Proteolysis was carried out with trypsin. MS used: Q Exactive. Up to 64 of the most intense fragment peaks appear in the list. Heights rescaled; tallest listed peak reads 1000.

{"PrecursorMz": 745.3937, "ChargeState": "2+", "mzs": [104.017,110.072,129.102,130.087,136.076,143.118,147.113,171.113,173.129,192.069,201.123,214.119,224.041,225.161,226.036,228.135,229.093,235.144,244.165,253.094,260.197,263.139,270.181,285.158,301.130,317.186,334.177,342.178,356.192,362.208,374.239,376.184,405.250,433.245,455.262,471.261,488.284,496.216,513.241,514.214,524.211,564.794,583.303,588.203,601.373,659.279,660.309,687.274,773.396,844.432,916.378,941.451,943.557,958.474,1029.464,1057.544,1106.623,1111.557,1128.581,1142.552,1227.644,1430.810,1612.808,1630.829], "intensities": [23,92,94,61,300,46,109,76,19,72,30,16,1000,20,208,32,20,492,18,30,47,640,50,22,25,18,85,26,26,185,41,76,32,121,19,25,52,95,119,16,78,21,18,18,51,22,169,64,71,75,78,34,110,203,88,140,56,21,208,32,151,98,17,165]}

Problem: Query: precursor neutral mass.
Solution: Take the m/z, subtract 1.00728, multiply what remains by 2, and you get 1488.773 Da.

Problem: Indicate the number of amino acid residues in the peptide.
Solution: It has 13 residues.

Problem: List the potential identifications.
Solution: VYVAVNAIFHNDK, confident, 99%

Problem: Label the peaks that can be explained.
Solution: 147.113 [y1]; 376.184 [y3]; 513.241 [y4]; 660.309 [y5]; 773.396 [y6]; 844.432 [y7]; 958.474 [y8]; 1057.544 [y9]; 1128.581 [y10]; 564.794 [y10 2+]; 1227.644 [y11]; 263.139 [b2]; 362.208 [b3]; 433.245 [b4]; 129.102 [y1-H2O]; 130.087 [y1-NH3]; 496.216 [y4-NH3]; 941.451 [y8-NH3]; 1111.557 [y10-NH3]; 235.144 [a2]; 405.250 [a4]; 143.118 [internal VA-CO]; 171.113 [internal VA]; 214.119 [internal VN]; 270.181 [internal VAV]; 285.158 [internal AVN]; 334.177 [internal YVA]; 356.192 [internal AVNA]; 110.072 [immonium H]; 136.076 [immonium Y]